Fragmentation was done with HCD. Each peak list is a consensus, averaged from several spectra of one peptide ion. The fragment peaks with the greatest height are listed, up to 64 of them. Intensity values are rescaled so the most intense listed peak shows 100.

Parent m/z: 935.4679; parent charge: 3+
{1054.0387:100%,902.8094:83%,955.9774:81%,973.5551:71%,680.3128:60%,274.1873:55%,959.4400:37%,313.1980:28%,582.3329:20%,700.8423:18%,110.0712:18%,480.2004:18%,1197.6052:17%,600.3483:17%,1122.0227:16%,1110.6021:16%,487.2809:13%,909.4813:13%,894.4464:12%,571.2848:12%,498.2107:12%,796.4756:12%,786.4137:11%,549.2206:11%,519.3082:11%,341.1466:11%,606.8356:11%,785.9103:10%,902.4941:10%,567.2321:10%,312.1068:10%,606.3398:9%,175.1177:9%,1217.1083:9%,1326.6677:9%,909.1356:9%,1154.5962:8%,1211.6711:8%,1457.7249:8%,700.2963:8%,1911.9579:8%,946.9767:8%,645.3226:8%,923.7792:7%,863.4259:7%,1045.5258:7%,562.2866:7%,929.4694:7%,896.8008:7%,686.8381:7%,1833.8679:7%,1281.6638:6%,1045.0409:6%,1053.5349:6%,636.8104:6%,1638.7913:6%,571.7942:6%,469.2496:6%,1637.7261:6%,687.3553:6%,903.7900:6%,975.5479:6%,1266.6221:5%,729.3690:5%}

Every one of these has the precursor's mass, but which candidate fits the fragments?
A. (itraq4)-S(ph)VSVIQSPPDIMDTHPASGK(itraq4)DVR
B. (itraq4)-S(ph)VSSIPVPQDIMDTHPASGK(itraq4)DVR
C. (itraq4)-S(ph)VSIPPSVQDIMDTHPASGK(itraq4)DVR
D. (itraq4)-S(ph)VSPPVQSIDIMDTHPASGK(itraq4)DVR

Answer B: (itraq4)-S(ph)VSSIPVPQDIMDTHPASGK(itraq4)DVR. In terms of matched b and y ions, the counts are 14 for A, 17 for B, 14 for C and 14 for D.

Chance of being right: 98%
What each peak is: 1054.0387 y(18)²⁺, 902.8094 prec-H3PO4³⁺, 955.9774 y(16)²⁺, 973.5551 y(8), 680.3128 b(5)-H2O, 274.1873 y(2), 313.1980 b(2)-H3PO4, 110.0712 Imm-H, 480.2004 b(3)-H2O, 1197.6052 y(21)²⁺, 600.3483 b(5)-H3PO4, 1110.6021 y(9), 487.2809 y(8)²⁺, 894.4464 b(7), 498.2107 b(3), 796.4756 b(7)-H3PO4, 786.4137 y(13)²⁺ M+1, 341.1466 int PQD, 606.8356 y(10)²⁺ M+1, 785.9103 y(13)²⁺, 567.2321 b(4)-H2O, 312.1068 b(1), 606.3398 y(10)²⁺, 175.1177 y(1), 1217.1083 b(21)-H3PO4²⁺, 1326.6677 y(11), 1211.6711 y(10), 1457.7249 y(12), 700.2963 int PQDIMD, 946.9767 y(16)-H2O²⁺, 1045.5258 y(18)-NH3²⁺, 929.4694 prec-H2O³⁺, 1045.0409 y(18)-H2O²⁺, 729.3690 y(12)²⁺